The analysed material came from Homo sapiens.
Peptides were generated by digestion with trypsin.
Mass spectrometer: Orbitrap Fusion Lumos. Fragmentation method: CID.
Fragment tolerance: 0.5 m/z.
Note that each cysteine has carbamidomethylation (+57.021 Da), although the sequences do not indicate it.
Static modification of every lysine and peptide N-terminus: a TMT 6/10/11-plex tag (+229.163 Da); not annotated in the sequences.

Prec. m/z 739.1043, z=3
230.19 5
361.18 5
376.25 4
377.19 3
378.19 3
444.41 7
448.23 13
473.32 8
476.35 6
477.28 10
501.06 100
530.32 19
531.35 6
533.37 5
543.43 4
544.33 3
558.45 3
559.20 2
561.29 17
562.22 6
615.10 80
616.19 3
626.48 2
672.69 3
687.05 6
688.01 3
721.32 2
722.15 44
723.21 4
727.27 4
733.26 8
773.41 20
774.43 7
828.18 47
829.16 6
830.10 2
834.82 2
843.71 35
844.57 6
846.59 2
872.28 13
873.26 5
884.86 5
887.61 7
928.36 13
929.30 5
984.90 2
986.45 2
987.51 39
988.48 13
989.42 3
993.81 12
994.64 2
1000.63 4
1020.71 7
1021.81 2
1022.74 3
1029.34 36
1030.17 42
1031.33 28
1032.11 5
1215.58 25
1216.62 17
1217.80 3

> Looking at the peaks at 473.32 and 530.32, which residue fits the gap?
Spacing 57.00 -> glycine (G), residue mass 57.02.

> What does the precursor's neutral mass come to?
Neutral mass = 3 × (m/z − 1.00728) = 2214.291 Da.

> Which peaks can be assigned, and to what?
b1 (361.18), y1 (376.25), y4++ (444.41), b2 (448.23), y2 (473.32), y5++ (501.06), y3 (530.32), y3 iso1 (531.35), a3 (533.37), y6++ (558.45), b3 (561.29), b3 iso1 (562.22), y7++ (615.10), y9++ (722.15), b5 (773.41), b5 iso1 (774.43), y11++ (828.18), b11++ (843.71), b12++ (872.28), y4 (887.61), y13++ (928.36), b7 (987.51), b7 iso1 (988.48), y5 (1000.63), b9 (1215.58), b9 iso1 (1216.62)

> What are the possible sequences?
MSLPDVDLDLKGPK
Est. probability: 99%

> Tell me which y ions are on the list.
y1, y2, y3, y4, y5, y6, y7, y9, y11 and y13.

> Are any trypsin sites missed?
1 altogether: after K11.